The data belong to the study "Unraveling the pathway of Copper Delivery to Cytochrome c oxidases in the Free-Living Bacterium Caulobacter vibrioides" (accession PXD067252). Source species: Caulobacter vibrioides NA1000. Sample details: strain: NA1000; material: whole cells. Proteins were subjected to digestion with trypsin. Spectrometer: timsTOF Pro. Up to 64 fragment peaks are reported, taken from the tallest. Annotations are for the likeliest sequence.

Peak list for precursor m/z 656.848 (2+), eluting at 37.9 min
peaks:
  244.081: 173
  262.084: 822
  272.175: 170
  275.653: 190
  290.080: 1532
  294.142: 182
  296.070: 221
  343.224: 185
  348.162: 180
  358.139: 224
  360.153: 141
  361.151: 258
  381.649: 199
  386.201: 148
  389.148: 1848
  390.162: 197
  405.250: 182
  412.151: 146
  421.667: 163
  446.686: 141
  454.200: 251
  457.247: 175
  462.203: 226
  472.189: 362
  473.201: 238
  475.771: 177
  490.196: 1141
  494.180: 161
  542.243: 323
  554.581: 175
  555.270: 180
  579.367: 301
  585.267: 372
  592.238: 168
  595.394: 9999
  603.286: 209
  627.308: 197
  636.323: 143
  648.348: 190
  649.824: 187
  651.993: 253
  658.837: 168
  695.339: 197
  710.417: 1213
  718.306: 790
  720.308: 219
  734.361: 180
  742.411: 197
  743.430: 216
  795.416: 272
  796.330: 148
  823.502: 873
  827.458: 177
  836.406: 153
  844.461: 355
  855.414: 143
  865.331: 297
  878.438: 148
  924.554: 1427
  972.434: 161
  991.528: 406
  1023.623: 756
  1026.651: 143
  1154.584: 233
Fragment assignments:
595.394: y5
710.417: y6
823.502: y7
924.554: y8
1023.623: y9
290.080: b2
389.148: b3
490.196: b4
603.286: b5
718.306: b6
472.189: b4-H2O
585.267: b5-H2O
262.084: a2
361.151: a3
462.203: a4
Candidate peptides: {"C[+57.0215]EVTLDPPIIR": "99%"}
Modified residues: carbamidomethylation on C1; Theoretical neutral mass: 1311.6857 Da; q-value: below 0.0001; Observed mass: 1311.681 Da; Residues whose order the peaks leave open: C1-E2, P7-R11